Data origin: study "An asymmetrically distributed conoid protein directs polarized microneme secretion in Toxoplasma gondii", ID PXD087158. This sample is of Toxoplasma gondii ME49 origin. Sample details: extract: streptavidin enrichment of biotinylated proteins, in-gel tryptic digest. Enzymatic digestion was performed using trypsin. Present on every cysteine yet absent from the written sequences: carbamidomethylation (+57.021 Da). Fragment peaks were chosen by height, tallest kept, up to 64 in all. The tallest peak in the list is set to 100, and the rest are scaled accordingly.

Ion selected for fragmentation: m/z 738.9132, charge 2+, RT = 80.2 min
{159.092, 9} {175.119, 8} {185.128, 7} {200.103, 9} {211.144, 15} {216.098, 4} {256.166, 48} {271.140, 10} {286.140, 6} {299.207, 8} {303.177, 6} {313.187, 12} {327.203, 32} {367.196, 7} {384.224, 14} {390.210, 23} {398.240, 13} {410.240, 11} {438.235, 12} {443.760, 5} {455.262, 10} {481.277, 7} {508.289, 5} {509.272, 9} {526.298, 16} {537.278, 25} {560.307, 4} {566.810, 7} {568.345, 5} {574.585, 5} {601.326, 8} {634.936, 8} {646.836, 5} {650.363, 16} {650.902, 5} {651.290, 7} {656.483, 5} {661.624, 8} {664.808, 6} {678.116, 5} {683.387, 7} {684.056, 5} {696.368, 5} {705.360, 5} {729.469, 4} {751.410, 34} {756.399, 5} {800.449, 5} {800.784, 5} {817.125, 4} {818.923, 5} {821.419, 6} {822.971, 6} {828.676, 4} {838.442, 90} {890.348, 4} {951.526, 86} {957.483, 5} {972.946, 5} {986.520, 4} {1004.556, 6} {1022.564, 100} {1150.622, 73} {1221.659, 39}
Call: AALAQALSTLFSQR, very high
Modifications: none
Precursor error: +1.5 ppm
Bond coverage: 11 of 13
Neutral mass: 1475.812 Da
Peak annotations: [(175.119, "y1"), (185.128, "internal-AL"), (200.103, "internal-AQ"), (216.098, "internal-SQ"), (256.166, "b3"), (271.140, "internal-AQA"), (299.207, "a4"), (303.177, "y2"), (313.187, "internal-LAQ"), (327.203, "b4"), (384.224, "internal-ALAQ"), (390.210, "y3"), (438.235, "b5-NH3"), (455.262, "b5"), (508.289, "b6-H2O"), (509.272, "b6-NH3"), (526.298, "b6"), (537.278, "y4"), (566.810, "y10-H2O^2"), (650.363, "y5"), (751.410, "y6"), (821.419, "y7-NH3"), (838.442, "y7"), (951.526, "y8"), (1004.556, "y9-H2O"), (1022.564, "y9"), (1150.622, "y10"), (1221.659, "y11")]